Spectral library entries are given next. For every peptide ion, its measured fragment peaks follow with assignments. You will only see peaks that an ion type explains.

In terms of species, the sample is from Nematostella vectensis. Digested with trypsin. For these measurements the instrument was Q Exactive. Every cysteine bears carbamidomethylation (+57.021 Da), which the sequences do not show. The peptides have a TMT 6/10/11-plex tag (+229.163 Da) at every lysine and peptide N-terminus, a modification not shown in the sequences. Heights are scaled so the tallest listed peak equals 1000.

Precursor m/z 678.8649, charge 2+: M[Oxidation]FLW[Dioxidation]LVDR
BEGIN PEAKS
112.087=78 <R-NH3 immonium>
120.081=133 <F immonium>
158.092=95 <y1-NH3>
175.119=1000 <y1>
230.170=483 <whole tag>
273.119=92 <y2-NH3>
377.205=53 <b1>
460.275=126 <b2-CH4SO>
502.297=249 <y4>
524.272=56 <b2>
573.358=248 <b3-CH4SO>
720.367=58 <y5>
791.426=361 <b4-CH4SO>
833.450=56 <y6>
855.423=56 <b4>
904.511=135 <b5-CH4SO>
980.518=131 <y7>
1118.606=175 <b7-CH4SO>
END PEAKS
Assignment confidence: 90%

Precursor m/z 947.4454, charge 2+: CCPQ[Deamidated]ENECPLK
BEGIN PEAKS
133.042=56 <C(cam) immonium>
230.169=1000 <whole tag>
362.204=93 <a1>
376.274=734 <y1>
390.198=207 <b1>
586.409=309 <y3>
746.438=141 <y4>
776.324=75 <b4>
875.481=48 <y5>
905.365=106 <b5>
938.435=49 <parent-H2O 2+>
989.523=84 <y6>
1019.405=72 <b6>
1118.565=55 <y7>
1148.450=110 <b7>
1280.478=67 <a8>
1308.478=115 <b8>
END PEAKS
Assignment confidence: 98%

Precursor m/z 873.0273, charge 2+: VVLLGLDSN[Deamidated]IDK
BEGIN PEAKS
230.169=1000 <whole tag>
301.242=306 <a1>
329.237=604 <b1>
376.274=781 <y1>
400.311=77 <a2>
428.305=613 <b2>
491.301=141 <y2>
513.395=66 <a3>
541.389=603 <b3>
604.384=247 <y3>
626.477=38 <a4>
654.472=256 <b4>
711.493=170 <b5>
719.410=46 <y4>
824.577=59 <b6>
864.020=47 <parent-H2O 2+>
921.468=120 <y6>
939.603=160 <b7>
1034.552=62 <y7>
1091.574=326 <y8>
1141.662=122 <b9>
1204.657=183 <y9>
1317.741=144 <y10>
1369.775=95 <b11>
1416.808=133 <y11>
END PEAKS
Assignment confidence: 99%